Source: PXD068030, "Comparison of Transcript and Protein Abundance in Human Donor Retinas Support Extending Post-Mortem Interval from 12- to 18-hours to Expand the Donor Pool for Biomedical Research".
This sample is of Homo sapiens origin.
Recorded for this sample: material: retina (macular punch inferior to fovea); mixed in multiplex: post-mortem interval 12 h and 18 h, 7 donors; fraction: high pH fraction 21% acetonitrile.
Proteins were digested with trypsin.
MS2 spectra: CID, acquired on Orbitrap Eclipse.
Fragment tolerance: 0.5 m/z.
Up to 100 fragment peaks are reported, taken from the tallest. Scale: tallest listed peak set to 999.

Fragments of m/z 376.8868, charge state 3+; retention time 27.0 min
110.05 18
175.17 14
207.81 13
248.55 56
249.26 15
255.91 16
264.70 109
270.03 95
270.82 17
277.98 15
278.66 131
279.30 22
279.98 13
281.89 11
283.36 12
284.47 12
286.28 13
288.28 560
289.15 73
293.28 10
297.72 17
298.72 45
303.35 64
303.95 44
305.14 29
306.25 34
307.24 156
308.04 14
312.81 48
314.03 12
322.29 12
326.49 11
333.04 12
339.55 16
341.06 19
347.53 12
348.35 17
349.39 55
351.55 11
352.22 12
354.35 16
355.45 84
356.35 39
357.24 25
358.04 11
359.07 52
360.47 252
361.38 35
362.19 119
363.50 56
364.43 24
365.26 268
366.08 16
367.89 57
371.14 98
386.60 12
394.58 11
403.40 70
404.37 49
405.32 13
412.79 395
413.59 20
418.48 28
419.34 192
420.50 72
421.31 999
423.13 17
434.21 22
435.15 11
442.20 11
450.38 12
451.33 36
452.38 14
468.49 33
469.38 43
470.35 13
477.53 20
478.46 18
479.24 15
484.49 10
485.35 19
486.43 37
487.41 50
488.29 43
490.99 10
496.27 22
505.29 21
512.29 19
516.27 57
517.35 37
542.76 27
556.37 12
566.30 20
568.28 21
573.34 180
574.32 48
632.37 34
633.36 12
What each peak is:
mz,ion
288.28,y2 +LR
403.40,y3 +D
516.27,y4 +L
573.34,y5 +G
419.34,b1 +[TMTpro]-N
307.24,b3^2 +HG
421.31,b5^2 +LD
371.14,prec-H2O^3
420.50,b1 M+1
574.32,y5 M+1
Proposed peptide: [TMTpro]-NHGLDLR
Est. probability: 98%
Modified residues: a TMTpro tag on the N-terminus
Formula: C42[13C]7H82N14[15N]2O14
Calculated mass: 1127.6372 Da
Precursor mass error: +1.2 ppm
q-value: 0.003
Residues whose order the peaks leave open: L6-R7